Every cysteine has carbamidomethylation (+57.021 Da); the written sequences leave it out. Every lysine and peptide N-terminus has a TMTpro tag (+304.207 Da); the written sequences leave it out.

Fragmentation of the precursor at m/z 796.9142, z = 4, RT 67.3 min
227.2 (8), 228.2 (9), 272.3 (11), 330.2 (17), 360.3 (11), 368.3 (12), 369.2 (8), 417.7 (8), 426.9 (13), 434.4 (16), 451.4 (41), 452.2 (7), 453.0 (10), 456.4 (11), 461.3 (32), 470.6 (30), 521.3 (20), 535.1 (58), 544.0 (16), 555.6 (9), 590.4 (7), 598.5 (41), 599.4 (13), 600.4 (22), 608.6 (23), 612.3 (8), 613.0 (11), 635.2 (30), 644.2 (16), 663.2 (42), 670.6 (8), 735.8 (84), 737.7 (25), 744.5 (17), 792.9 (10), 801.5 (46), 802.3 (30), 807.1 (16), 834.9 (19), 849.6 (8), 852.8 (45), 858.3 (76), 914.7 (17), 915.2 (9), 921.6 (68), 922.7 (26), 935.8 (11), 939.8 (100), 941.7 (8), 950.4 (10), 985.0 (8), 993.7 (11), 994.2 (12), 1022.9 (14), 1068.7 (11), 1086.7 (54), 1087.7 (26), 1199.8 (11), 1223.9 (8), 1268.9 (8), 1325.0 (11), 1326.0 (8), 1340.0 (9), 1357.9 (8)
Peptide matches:
1. ESSEDSFLSAIINYTNSSTVHFK [0.99]
Chemical formula: C129[13C]14H220N30[15N]4O47
Bonds covered: 19 of 22
Source protein: Afadin (Afdn, Q9QZQ1)
Taxon: Mus musculus
Marked peaks:
  451.4 y(1)
  452.2 y(1) iso1
  535.1 y(11)(3+)
  555.6 y(7)(2+)
  590.4 b(3)-H2O
  598.5 y(2)
  599.4 y(2) iso1
  608.6 b(3)
  735.8 y(3)
  737.7 b(4)
  801.5 y(11)(2+)
  834.9 y(4)
  852.8 b(5)
  858.3 y(12)(2+)
  914.7 y(13)(2+)
  921.6 b(6)-H2O
  922.7 b(6)-H2O iso1
  935.8 y(5)
  939.8 b(6)
  950.4 y(14)(2+)
  985.0 y(15)-H2O(2+)
  993.7 y(15)(2+)
  1022.9 y(6)
  1068.7 b(7)-H2O
  1086.7 b(7)
  1087.7 b(7) iso1
  1199.8 b(8)
  1223.9 y(8)
  1268.9 b(9)-H2O
  1325.0 y(9)
  1326.0 y(9) iso1
  1340.0 b(10)-H2O
  1357.9 b(10)

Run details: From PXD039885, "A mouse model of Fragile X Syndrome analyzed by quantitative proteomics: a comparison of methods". The specimen is from Mus musculus. Proteolysis was carried out with trypsin. Which instrument and fragmentation? Orbitrap Eclipse and HCD. Fragment m/z values are accurate only to about 0.5.